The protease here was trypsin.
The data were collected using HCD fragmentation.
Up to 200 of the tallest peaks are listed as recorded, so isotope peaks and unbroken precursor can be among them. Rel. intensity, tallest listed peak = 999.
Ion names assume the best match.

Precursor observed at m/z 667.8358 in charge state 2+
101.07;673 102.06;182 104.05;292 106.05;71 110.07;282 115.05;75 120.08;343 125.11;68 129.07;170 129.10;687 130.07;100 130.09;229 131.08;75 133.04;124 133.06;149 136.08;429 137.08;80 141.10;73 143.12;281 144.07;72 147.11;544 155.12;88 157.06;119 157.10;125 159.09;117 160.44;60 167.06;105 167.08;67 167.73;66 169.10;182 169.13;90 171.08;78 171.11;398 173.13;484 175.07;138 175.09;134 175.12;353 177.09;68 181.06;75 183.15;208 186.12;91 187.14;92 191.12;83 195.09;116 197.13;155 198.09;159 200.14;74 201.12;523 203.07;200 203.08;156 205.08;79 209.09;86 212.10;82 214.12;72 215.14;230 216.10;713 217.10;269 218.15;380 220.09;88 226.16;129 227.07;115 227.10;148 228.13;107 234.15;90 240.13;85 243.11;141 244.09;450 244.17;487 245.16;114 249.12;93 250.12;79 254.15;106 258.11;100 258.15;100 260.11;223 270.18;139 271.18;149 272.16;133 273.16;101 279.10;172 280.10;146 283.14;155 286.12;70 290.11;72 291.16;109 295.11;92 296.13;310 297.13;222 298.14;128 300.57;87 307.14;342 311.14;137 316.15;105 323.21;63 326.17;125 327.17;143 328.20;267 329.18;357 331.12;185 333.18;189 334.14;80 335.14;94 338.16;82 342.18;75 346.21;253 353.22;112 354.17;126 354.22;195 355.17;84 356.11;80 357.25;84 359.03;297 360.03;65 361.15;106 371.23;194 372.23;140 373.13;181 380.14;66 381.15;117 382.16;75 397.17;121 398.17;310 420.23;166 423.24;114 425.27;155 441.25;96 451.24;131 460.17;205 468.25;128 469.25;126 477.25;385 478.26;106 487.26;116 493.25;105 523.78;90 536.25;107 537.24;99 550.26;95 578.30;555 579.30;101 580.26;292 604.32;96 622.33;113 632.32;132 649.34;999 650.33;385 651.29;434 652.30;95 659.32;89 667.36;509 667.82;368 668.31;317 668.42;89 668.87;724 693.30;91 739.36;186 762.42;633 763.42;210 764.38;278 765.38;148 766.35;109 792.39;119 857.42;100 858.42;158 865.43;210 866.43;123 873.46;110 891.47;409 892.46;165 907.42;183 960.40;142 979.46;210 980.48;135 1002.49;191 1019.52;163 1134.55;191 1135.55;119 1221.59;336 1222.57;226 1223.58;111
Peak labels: 649.34 -> y6+, 129.10 -> y1-H2O+, 101.07 -> Imm-Q, 762.42 -> y7+, 578.30 -> y5+, 147.11 -> y1+, 201.12 -> b2+, 173.13 -> a2+, 891.47 -> y8+, 477.25 -> y4+, 218.15 -> y2+, 329.18 -> y3-NH3+, 1221.59 -> y11+, 104.05 -> Imm-M, 328.20 -> y3-H2O+, 346.21 -> y3+, 130.09 -> y1-NH3+, 763.42 -> y7+ 13C, 460.17 -> SDQE internal, 1134.55 -> y10+, 1002.49 -> y9-NH3+, 739.36 -> b7-H2O+, 331.12 -> SDQ internal, 102.06 -> Imm-E, 373.13 -> DQE internal, 1019.52 -> y9+, 858.42 -> b8+, 632.32 -> y6-NH3+, 298.14 -> b3-H2O+, 1135.55 -> y10+ 13C, 873.46 -> y8-H2O+, 361.15 -> TMQ internal, 316.15 -> b3+, 579.30 -> y5+ 13C, 659.32 -> parent-NH3++, 200.14 -> y2-H2O+
Possible peptides:
* LSDQELATMQAK	99%
Mods: none | Theoretical neutral mass: 1333.6548 Da | Neutral mass: 1333.657 Da | Order not fixed by the main ion series: none